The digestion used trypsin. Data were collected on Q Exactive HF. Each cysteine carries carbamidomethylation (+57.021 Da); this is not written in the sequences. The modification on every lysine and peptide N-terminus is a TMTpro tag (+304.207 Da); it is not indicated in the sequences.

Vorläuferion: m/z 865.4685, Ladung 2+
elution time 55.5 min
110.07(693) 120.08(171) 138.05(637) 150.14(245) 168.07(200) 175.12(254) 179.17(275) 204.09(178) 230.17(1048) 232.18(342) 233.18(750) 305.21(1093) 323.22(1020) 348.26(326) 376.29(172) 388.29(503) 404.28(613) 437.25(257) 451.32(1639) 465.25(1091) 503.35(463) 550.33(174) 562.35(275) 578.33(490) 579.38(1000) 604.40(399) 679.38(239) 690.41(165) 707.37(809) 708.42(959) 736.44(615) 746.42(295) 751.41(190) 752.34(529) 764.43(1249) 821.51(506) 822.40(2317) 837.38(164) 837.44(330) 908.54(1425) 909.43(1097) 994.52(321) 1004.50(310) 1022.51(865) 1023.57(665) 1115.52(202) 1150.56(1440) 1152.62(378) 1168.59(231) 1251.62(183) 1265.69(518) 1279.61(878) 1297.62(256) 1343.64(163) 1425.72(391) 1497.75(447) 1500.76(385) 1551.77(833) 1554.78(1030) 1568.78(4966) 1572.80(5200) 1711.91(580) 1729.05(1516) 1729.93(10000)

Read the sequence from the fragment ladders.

Precursor record: m/z 865.4685 | charge 2+ | neutral mass 1728.922 Da.

Reading the y ions from the C-terminus, with water plus a proton (19.018) as the start:
y1 451.32: +432.30 = K(+304.21)
y2 579.38: +128.06 = Q
y3 708.42: +129.04 = E
y4 821.51: +113.09 = L/I
y5 908.54: +87.03 = S
y6 1023.57: +115.03 = D
y7 1152.62: +129.05 = E
y8 1265.69: +113.07 = L/I
Subtracting the last y ion from MH+: 464.24 = C(+57.02) with the terminal +304.21

The b series is read from the N-terminus and starts from a proton (1.007):
b1 465.25: +464.24 = C(+57.02) with the terminal +304.21
b2 578.33: +113.08 = L/I
b3 707.37: +129.04 = E
b4 822.40: +115.03 = D
b5 909.43: +87.03 = S
b6 1022.51: +113.08 = L/I
b8 1279.61: +257.10 = possibly A + W, or C(+57.02) + P, or E + Q
Gap from the last b ion to MH+ - H2O: 432.31 = K(+304.21)

Peptide match CLEDSLEQK; calc. mass 1728.921 Da. The steps do not tell L from I, so the letters chosen there are not shown by the ladders.

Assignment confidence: 99%
Marked peaks: p = 1729.93, b4 = 822.40, y1 = 451.32, y5 = 908.54, b5 = 909.43, intact tag = 305.21, b1 = 465.25, y2 = 579.38, y3 = 708.42, b8 = 1279.61, b6 = 1022.51, b3 = 707.37, y6 = 1023.57, y8 = 1265.69, y4 = 821.51, b2 = 578.33, y7 = 1152.62, a6 = 994.52, b6-H2O = 1004.50, y2-NH3 = 562.35, a1 = 437.25, a3 = 679.38, a8 = 1251.62, a2 = 550.33, y3-H2O = 690.41